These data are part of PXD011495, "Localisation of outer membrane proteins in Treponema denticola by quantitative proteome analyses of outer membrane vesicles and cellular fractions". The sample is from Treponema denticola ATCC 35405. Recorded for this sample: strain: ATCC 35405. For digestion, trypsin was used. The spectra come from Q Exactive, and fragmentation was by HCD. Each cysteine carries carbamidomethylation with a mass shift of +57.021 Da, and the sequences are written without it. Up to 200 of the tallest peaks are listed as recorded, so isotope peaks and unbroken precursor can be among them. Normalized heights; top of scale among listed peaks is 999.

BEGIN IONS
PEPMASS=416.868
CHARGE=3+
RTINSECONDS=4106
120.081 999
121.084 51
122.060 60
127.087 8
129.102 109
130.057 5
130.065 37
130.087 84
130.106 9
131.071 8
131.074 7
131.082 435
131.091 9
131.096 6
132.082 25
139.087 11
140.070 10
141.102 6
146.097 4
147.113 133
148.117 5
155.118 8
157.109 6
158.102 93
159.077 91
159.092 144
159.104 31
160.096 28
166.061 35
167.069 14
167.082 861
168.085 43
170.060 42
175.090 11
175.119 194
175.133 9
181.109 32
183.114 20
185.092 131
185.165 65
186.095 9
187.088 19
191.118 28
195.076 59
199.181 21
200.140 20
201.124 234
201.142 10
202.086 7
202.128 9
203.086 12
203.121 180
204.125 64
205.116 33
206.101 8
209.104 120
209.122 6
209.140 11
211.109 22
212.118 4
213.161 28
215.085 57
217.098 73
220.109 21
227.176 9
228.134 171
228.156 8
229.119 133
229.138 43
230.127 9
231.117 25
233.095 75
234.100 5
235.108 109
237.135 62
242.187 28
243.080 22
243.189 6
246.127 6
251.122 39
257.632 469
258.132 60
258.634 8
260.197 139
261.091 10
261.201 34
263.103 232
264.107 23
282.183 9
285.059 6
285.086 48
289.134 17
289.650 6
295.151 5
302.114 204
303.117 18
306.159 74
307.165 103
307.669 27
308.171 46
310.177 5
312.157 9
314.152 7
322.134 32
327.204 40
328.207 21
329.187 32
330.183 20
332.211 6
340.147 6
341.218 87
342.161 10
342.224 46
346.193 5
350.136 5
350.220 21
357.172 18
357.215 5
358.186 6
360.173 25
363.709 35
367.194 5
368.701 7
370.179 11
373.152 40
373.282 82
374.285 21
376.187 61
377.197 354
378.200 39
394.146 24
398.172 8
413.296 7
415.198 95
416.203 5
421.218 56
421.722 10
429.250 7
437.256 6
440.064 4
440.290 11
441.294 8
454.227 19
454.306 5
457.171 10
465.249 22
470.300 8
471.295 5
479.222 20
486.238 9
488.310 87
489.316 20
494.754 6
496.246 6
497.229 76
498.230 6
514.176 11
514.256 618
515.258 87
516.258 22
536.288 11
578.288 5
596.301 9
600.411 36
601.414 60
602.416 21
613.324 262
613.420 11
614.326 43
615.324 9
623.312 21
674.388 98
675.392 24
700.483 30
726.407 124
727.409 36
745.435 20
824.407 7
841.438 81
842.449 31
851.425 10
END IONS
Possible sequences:
  EMFDLVHAMR - 99%
Chemical formula: C54H85N15O15S2; Calculated mass: 1247.5791 Da; Matched intensity: 40%; Bonds covered: 8 of 9; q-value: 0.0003; Protein match: Fructose-bisphosphate aldolase class 1 (fda, Q73QV3); Protein positions: 45-54; Measured neutral mass: 1247.582 Da
Annotation: 120.081 [immonium F]; 121.084 [immonium F isotope]; 157.109 [y(1)-H2O+]; 175.119 [y(1)+]; 233.095 [a(2)+]; 234.100 [a(2)+ isotope]; 243.080 [b(2)-H2O+]; 257.632 [y(4)++]; 258.132 [y(4)++ isotope]; 258.634 [y(4)++ 2nd isotope]; 261.091 [b(2)+]; 289.134 [y(2)-NH3+]; 306.159 [y(2)+]; 307.165 [y(5)++]; 307.669 [y(5)++ isotope]; 308.171 [internal VHA]; 340.147 [internal HAM]; 350.220 [internal LVH]; 360.173 [y(3)-NH3+]; 363.709 [y(6)++]; 376.187 [internal FDL]; 377.197 [y(3)+]; 378.200 [y(3)+ isotope]; 394.146 [internal MFD]; 421.218 [y(7)++]; 421.722 [y(7)++ isotope]; 465.249 [internal DLVH]; 486.238 [y(8)-NH3++]; 494.754 [y(8)++]; 496.246 [y(4)-H2O+]; 497.229 [y(4)-NH3+]; 498.230 [y(4)-NH3+ isotope]; 514.256 [y(4)+]; 515.258 [y(4)+ isotope]; 516.258 [y(4)+ 2nd isotope]; 596.301 [y(5)-NH3+]; 613.324 [y(5)+]; 614.326 [y(5)+ isotope]; 615.324 [y(5)+ 2nd isotope]; 726.407 [y(6)+]; 727.409 [y(6)+ isotope]; 824.407 [y(7)-NH3+]; 841.438 [y(7)+]